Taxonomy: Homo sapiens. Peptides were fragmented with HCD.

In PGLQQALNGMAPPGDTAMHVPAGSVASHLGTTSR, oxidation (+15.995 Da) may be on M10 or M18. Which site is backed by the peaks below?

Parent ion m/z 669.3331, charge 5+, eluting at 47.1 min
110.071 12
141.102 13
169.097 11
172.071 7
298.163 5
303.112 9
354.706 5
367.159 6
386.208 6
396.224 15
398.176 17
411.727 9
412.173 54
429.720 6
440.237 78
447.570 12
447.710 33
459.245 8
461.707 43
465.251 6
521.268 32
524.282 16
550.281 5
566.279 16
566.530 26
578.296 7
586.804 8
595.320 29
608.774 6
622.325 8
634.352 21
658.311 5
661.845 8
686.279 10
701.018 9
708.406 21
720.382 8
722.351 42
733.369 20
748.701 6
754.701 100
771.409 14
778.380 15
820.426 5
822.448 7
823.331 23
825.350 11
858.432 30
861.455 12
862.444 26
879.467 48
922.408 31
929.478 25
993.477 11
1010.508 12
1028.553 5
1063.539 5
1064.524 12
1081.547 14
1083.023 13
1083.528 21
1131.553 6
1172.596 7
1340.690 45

The assignment to M18 agrees with y22+++ at 722.351, y23+++ at 754.701 and y24+++ at 778.380, while the assignment to M10 does not. The site turns out to be M18: PGLQQALNGMAPPGDTAM[Oxidation]HVPAGSVASHLGTTSR.

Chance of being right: 99%
Fragment assignments:
y5	521.268
y6	634.352
y7	771.409
y7++	386.208
y8	858.432
y8++	429.720
y9	929.478
y10	1028.553
y12	1172.596
y12++	586.804
y13++	622.325
y14	1340.690
y14+++	447.570
y15++	720.382
y22++	1083.023
y22+++	722.351
y23++	1131.553
y23+++	754.701
y24+++	778.380
b4	396.224
b5	524.282
b6	595.320
b7	708.406
b8	822.448
b9	879.467
b10	1010.508
b11	1081.547
y14-H2O++	661.845
b6-NH3	578.296
b9-H2O	861.455
b10-NH3	993.477
b11-NH3	1064.524
internal AP-CO	141.102
internal AP	169.097
internal NG	172.071
internal NGM	303.112
internal PPGD	367.159
immonium H	110.071
y22++ isotope	1083.528